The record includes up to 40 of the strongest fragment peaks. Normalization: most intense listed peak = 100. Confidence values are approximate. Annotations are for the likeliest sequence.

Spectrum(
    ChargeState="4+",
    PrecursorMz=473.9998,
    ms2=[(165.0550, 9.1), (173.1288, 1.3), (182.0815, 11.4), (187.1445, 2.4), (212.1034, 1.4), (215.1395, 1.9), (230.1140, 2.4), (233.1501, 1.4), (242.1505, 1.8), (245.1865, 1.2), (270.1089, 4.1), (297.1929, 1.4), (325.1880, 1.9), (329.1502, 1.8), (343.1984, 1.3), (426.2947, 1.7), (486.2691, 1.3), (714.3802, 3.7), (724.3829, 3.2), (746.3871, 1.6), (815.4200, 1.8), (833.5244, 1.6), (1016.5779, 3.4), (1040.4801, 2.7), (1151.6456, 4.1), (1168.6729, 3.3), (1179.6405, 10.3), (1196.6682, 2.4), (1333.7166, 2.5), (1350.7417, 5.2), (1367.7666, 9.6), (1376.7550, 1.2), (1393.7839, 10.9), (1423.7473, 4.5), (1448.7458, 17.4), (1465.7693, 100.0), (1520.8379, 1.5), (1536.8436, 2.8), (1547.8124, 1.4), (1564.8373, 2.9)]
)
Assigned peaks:
182.0815  y1
270.1089  int PGD
329.1502  y2
426.2947  b3
724.3829  b13-H2O(2+)
833.5244  b7
1016.5779  b9-NH3
1168.6729  a10
1179.6405  b10-NH3
1196.6682  b10
1333.7166  b12-NH3
1350.7417  b12
1448.7458  b13-NH3
1465.7693  b13
1536.8436  a14
1547.8124  b14-NH3
1564.8373  b14
Putative peptide: LRRPPGREAYPGDVFY
Assignment confidence: 0.90
Modified residues: none; Molecular formula: C87H129N25O23; Error: +0.4 ppm; Cleavages seen: 7 of 15; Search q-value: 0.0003; From protein: ATP synthase subunit alpha, mitochondrial (atp-1, Q9XXK1); Neutral mass: 1891.970 Da

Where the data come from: The sample originates from Caenorhabditis elegans. Sample conditions: strain: syp-4::ha(ie29); gfp::cosa-1(meIs8); genotype: HA-tagged SYP-4, GFP-tagged COSA-1; material: meiotic nuclei from germline; time: young adult (48 hours after L1); medium: peptone-enriched nematode growth medium with E. coli OP50; treatment: bait: anti-HA antibody (SYP-4::HA); extract: anti-HA immunoprecipitation, in-gel digestion. The proteins were cleaved with chymotrypsin.